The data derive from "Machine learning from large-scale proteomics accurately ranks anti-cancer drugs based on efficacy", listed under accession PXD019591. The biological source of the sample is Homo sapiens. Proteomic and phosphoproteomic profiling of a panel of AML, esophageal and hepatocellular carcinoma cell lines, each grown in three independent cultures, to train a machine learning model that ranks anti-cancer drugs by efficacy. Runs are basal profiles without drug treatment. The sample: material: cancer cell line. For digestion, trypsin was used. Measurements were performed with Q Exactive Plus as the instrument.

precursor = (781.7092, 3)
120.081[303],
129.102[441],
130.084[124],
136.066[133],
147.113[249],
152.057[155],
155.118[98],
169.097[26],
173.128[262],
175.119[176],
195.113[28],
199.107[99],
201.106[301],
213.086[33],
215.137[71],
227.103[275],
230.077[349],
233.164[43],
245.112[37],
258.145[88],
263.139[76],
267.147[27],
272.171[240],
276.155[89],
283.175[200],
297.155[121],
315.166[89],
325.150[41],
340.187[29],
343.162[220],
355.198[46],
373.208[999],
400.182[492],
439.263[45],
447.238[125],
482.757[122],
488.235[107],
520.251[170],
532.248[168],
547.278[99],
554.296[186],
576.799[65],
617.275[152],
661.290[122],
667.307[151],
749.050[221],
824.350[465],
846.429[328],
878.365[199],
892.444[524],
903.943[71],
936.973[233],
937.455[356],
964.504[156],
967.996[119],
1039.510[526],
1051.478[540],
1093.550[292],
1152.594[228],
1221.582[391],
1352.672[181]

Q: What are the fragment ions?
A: y1 +K = 147.113, y2 +E = 276.155, y3 +P = 373.208, y4 +D = 488.235, y5 +E = 617.275, y7 +FK = 892.444, y8 +F = 1039.510, y9 +L = 1152.594, y9^2 = 576.799, y11 +AE = 1352.672, y14^2 +PEI = 846.429, y15^2 +D = 903.943, y16^2 +K = 967.996, b8 = 878.365, y1-H2O = 129.102, y1-NH3 = 130.084, y2-H2O = 258.145, y3-H2O = 355.198, b5-H3PO4 = 439.263, b6-H3PO4 = 554.296, b9-H3PO4^2 = 447.238, b10-H3PO4 = 964.504, b10-H3PO4^2 = 482.757, b11-H3PO4 = 1093.550, b11-H3PO4^2 = 547.278, b17-H3PO4^2 = 936.973, prec-H3PO4^3 = 749.050, int(PE-CO) = 199.107, int(DP) = 213.086, int(PE) = 227.103, int(PEI) = 340.187, imm F = 120.081

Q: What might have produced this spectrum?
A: AGS[Phospho]LKDPEIAELFFKEDPEK
Confidence: secure